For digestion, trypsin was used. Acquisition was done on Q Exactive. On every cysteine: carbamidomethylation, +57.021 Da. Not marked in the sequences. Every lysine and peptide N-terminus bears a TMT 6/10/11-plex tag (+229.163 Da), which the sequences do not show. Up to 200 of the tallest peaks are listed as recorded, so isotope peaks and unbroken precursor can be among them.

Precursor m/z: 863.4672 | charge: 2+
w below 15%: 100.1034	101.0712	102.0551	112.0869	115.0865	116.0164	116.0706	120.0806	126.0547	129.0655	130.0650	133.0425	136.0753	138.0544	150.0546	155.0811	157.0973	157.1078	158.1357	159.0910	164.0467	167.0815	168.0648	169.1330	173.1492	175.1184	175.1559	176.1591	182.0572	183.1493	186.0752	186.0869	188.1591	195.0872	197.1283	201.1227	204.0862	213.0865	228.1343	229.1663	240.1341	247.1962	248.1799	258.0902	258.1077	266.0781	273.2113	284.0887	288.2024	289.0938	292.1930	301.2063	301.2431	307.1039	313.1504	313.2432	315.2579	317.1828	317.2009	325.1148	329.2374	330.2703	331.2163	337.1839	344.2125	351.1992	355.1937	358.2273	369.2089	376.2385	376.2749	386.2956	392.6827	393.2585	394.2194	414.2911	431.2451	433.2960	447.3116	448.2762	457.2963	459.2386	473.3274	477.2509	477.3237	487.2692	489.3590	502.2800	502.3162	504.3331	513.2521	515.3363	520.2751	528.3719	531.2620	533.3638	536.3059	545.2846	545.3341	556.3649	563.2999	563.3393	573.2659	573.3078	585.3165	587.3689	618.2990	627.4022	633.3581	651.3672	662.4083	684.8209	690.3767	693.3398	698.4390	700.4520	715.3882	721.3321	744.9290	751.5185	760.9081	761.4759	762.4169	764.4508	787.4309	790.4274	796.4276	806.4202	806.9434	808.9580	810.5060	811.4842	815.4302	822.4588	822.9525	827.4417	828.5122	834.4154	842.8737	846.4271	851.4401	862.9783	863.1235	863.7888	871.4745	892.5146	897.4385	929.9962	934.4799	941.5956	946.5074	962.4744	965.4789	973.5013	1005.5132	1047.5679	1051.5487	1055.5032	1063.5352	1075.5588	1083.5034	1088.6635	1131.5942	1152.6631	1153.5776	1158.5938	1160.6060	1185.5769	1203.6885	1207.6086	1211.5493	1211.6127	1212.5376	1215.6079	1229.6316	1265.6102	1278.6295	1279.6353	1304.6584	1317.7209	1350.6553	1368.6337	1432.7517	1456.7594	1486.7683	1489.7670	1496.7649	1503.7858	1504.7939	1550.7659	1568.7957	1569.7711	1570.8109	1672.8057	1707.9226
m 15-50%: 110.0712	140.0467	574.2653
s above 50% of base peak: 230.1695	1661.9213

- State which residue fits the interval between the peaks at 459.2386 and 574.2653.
  Measured gap 115.0267 versus residue mass 115.0269: a match to aspartate (D).

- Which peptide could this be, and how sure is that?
  DNDFIQLM[+15.9949]AGK [98%]

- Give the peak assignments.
  376.2749: y1+, 433.2960: y2+, 504.3331: y3+, 651.3672: y4+, 764.4508: y5+, 892.5146: y6+, 1152.6631: y8+, 459.2386: b2+, 574.2653: b3+, 721.3321: b4+, 834.4154: b5+, 962.4744: b6+, 1075.5588: b7+, 1350.6553: b10+, 587.3689: y4-CH4SO+, 633.3581: y4-H2O+, 700.4520: y5-CH4SO+, 828.5122: y6-CH4SO+, 941.5956: y7-CH4SO+, 1088.6635: y8-CH4SO+, 1203.6885: y9-CH4SO+, 1158.5938: b8-CH4SO+, 1229.6316: b9-CH4SO+, 317.2009: a1+, 431.2451: a2+, 693.3398: a4+, 806.4202: a5+, 934.4799: a6+, 1047.5679: a7+, 101.0712: imm(Q), 120.0806: imm(F), 230.1695: tag ion

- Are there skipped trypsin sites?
  No missed sites.

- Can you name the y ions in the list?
  y1, y2, y3, y4, y5, y6 and y8.